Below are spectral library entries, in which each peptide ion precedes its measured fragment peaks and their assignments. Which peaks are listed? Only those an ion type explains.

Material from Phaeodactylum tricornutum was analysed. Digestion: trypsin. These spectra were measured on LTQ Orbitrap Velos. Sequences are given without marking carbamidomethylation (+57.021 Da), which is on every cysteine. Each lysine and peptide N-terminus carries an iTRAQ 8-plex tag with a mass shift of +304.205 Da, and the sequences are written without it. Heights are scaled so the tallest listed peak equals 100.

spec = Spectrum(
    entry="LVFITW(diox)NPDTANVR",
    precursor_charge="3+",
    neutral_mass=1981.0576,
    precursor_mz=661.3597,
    peakList={175.119: (24, "y1+"), 213.087: (6, "internal PD"), 305.209: (15, "whole tag"), 320.121: (6, "internal TW(diox)"), 377.694: (9, "y7-H2O++"), 386.701: (24, "y7++"), 388.227: (9, "y3+"), 418.294: (51, "b1+"), 459.265: (11, "y4+"), 489.372: (6, "a2+"), 517.362: (83, "b2+"), 560.316: (50, "y5+"), 636.437: (12, "a3+"), 664.430: (89, "b3+"), 675.341: (26, "y6+"), 754.377: (9, "y7-H2O+"), 772.395: (100, "y7+"), 777.513: (29, "b4+"), 860.549: (8, "b5-H2O+"), 878.562: (8, "b5+"), 886.433: (24, "y8+"), 1087.469: (10, "y9-NH3+"), 1104.508: (8, "y9+"), 1188.523: (8, "y10-NH3+"), 1205.552: (20, "y10+")}
)
ID confidence: 90%

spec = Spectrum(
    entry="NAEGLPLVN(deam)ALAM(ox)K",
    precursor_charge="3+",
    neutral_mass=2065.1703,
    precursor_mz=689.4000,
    peakList={299.677: (5, "y2++"), 305.209: (5, "whole tag"), 310.213: (5, "internal PLV"), 335.200: (11, "y3++"), 391.741: (16, "y4++"), 425.240: (43, "internal PLVN(deam)"), 451.315: (64, "y1+"), 496.278: (10, "internal PLVN(deam)A"), 534.351: (4, "y2-CH4SO+"), 598.350: (49, "y2+"), 605.391: (7, "y3-CH4SO+"), 639.375: (19, "y9++"), 668.063: (14, "prec-CH4SO+++"), 669.388: (78, "y3+"), 676.354: (12, "b4+"), 782.469: (26, "y4+"), 789.438: (100, "b5+"), 853.522: (7, "y5+"), 951.507: (15, "y6-NH3+"), 968.537: (28, "y6+"), 999.573: (30, "b7+"), 1067.597: (7, "y7+"), 1098.645: (9, "b8+"), 1213.668: (11, "b9+"), 1277.724: (5, "y9+"), 1284.708: (19, "b10+")}
)
ID confidence: 99%